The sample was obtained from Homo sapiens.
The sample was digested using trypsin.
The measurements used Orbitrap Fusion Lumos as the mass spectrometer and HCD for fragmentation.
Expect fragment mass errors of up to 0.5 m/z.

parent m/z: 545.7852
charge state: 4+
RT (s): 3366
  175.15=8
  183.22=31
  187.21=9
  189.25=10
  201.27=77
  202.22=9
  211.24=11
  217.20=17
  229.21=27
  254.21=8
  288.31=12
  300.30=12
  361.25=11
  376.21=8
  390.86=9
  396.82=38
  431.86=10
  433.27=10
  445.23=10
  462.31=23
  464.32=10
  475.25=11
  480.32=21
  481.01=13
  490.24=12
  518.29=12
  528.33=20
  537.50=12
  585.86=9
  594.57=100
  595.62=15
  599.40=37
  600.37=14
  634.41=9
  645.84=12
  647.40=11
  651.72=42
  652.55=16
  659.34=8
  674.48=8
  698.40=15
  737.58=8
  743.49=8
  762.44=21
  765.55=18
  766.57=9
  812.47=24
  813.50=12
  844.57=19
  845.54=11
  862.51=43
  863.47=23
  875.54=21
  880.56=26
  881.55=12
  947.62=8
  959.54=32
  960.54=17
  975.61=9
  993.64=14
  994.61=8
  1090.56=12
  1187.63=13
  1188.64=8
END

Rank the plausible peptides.
EVPRPLSTLPMFNVHTGER
Match probability: 99%
Other candidates: none

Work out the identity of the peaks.
175.15 (y1), 361.25 (y3), 462.31 (y4), 599.40 (y5), 300.30 (y5++), 698.40 (y6), 812.47 (y7), 959.54 (y8), 480.32 (y8++), 1090.56 (y9), 1187.63 (y10), 594.57 (y10++), 396.82 (y10+++), 651.72 (y17+++), 229.21 (b2), 880.56 (b8), 993.64 (b9), 445.23 (y4-NH3), 211.24 (b2-H2O), 464.32 (b4-H2O), 674.48 (b6-H2O), 762.44 (b7-NH3), 862.51 (b8-H2O), 975.61 (b9-H2O), 201.27 (a2), 600.37 (y5 13C), 813.50 (y7 13C), 863.47 (b8-H2O 13C), 881.55 (b8 13C), 960.54 (y8 13C), 994.61 (b9 13C), 1188.64 (y10 13C)

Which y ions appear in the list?
y1, y3, y4, y5, y6, y7, y8, y9, y10 and y17.

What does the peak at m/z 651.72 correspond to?
The signal at m/z 651.72 corresponds to y17+++, namely the last 17 residues (PRPLSTLPMFNVHTGER), charge 3+.